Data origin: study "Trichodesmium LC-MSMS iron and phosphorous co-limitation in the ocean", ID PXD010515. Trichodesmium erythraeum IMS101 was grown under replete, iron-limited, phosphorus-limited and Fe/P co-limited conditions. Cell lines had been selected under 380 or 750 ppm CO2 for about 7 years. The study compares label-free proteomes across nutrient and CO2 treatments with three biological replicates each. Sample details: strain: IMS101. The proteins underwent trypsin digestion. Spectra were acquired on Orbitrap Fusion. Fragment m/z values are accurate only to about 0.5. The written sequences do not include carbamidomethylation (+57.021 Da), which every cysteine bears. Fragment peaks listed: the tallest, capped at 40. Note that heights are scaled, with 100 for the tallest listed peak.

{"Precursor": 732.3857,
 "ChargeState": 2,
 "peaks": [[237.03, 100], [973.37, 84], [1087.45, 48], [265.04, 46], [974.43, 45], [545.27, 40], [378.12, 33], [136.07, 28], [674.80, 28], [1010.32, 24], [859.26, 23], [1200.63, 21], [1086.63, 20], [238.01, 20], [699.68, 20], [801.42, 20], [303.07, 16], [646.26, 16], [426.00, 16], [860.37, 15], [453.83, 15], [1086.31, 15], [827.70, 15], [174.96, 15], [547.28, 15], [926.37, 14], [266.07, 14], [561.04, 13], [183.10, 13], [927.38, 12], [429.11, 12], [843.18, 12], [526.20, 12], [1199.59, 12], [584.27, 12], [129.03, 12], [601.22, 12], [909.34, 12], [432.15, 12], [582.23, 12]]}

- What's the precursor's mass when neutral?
  1462.757 Da. Working: subtract the proton mass 1.00728 from the m/z, then multiply by 2.

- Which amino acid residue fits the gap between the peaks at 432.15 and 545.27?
  The residue matching the gap of 113.12 is leucine or isoleucine (L/I), residue mass 113.08.

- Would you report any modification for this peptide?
  No, none to report.

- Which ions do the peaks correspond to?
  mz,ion
174.96,y1 +R
303.07,y2 +Q
432.15,y3 +E
545.27,y4 +L
859.26,y6 +QW
973.37,y7 +N
1086.63,y8 +L
1199.59,y9 +L
265.04,b2 +TY
378.12,b3 +L
237.03,a2
136.07,imm. Y
860.37,y6 isotope
974.43,y7 isotope

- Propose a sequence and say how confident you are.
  {"TYLLNQWLEQR": "99%"}

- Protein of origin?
  DUF1092 family protein (Tery_4728, Q10VN5), residues 104 to 114.

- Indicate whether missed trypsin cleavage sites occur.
  No, none.

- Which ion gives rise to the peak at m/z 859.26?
  The annotation at m/z 859.26 is y6, which stands for the last 6 residues (QWLEQR), charge 1+.

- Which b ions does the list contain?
  b2 and b3.